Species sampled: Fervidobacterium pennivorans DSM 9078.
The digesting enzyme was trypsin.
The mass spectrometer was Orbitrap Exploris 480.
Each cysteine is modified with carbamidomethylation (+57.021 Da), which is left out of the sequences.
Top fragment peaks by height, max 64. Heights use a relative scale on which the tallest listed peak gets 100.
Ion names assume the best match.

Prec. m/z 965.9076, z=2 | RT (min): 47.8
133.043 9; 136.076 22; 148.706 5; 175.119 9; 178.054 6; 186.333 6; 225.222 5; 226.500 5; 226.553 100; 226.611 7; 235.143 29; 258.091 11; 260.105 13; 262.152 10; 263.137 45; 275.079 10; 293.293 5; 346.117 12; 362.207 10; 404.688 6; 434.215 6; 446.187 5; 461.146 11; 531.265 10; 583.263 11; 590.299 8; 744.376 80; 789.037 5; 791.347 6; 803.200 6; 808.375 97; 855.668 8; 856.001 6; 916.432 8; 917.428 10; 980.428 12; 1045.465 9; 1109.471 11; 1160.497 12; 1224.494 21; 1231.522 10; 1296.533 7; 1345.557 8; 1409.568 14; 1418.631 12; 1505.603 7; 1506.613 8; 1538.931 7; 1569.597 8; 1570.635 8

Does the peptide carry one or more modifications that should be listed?
Yes, list oxidation on M15.

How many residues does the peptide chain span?
17 amino acid residues.

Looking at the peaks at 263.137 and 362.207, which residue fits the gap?
The residue matching the gap of 99.070 is valine (V), residue mass 99.068.

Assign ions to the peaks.
* 175.119 = y1+
* 583.263 = y4+
* 808.375 = y7+
* 980.428 = y9+
* 1109.471 = y10+
* 1224.494 = y11+
* 1409.568 = y13+
* 1569.597 = y14+
* 263.137 = b2+
* 362.207 = b3+
* 590.299 = y5-CH4SO+
* 744.376 = y7-CH4SO+
* 791.347 = y7-NH3+
* 1045.465 = y10-CH4SO+
* 1160.497 = y11-CH4SO+
* 1505.603 = y14-CH4SO+
* 235.143 = a2+
* 346.117 = internal-CNA
* 461.146 = internal-CNAD
* 133.043 = immonium C(cam)
* 136.076 = immonium Y
* 1506.613 = y14-CH4SO+ M+1

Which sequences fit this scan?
{"YVVCNADEGDPGAFM[+15.9949]NR": "99%"}

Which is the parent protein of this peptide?
NADH:ubiquinone oxidoreductase, NADH-binding (51 kD) subunit (Ferpe_0861, H9UBT2), residues 227 to 243.